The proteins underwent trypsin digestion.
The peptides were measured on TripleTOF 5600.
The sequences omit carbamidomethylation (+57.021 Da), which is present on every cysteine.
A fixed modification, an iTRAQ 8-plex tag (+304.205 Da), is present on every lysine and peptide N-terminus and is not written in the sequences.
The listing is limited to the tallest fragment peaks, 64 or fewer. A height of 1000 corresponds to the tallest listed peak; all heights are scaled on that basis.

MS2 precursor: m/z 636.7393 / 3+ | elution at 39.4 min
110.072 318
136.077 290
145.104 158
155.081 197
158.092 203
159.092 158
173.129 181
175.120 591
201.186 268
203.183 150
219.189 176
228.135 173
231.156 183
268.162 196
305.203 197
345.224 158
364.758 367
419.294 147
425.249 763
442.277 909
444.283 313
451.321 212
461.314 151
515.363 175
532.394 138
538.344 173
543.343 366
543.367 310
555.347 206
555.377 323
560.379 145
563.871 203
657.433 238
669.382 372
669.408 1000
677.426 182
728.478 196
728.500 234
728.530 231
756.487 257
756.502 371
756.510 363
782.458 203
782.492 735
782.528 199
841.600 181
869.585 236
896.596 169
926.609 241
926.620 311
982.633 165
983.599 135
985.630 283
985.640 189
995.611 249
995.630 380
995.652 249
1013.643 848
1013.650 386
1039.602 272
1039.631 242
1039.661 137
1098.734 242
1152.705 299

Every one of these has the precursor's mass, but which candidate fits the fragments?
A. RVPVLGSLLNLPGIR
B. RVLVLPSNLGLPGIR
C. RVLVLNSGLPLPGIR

Answer: A
The counts of b and y ions that match are 16 for A, 7 for B and 7 for C.

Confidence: 99%
Annotation: 155.081 (PG internal), 158.092 (y1-NH3), 175.120 (y1), 228.135 (LN internal), 345.224 (y3), 425.249 (y4-NH3), 442.277 (y4), 461.314 (b1), 532.394 (a2), 538.344 (y5-NH3), 555.347 (b8-NH3 2+), 560.379 (b2), 563.871 (b8 2+), 657.433 (b3), 669.408 (y6), 677.426 (b10 2+), 756.502 (b4), 782.492 (y7), 869.585 (b5), 926.609 (b6), 985.640 (a7), 995.630 (b7-H2O), 1013.643 (b7), 1039.631 (y10), 1152.705 (y11)